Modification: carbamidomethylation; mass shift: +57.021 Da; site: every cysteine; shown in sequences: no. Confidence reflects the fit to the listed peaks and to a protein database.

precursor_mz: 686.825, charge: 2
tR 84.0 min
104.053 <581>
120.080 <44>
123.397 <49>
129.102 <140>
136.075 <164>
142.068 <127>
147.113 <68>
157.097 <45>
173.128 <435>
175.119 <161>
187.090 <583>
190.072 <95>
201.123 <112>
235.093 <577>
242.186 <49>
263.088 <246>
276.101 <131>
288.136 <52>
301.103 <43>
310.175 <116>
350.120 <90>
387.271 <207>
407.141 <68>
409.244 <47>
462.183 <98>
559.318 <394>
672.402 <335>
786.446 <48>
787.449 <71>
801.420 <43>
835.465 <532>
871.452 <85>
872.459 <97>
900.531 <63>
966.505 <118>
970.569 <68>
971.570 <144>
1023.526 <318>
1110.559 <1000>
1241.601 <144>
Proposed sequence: MMSGMYLGDLVR (prob. 0.99)
Modifications: none
Molecular formula: C58H97N15O17S3
Calculated monoisotopic mass: 1371.6349 Da
Share of listed intensity explained: 65%
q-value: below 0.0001
Order not fixed by the main ion series: G8-D9, L10-V11
Interpreted peaks: 175.119 y1, 387.271 y3, 559.318 y5, 672.402 y6, 835.465 y7, 966.505 y8, 1023.526 y9, 1110.559 y10, 1241.601 y11, 263.088 b2, 350.120 b3, 407.141 b4, 235.093 a2, 276.101 int. MSG, 104.053 immonium M, 136.075 immonium Y

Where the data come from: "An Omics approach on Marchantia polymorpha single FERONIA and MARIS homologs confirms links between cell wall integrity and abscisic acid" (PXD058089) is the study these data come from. Sample from Marchantia polymorpha. The sample: run type: fraction series; material: thallus with rhizoids; pooled conditions: Tak-1, Tak-2, Mpfer-1, Mpmri-1; extract: strong cation exchange fractionation; fraction: SCX fraction 8. The digestion used trypsin. Acquisition: HCD on Q Exactive Plus.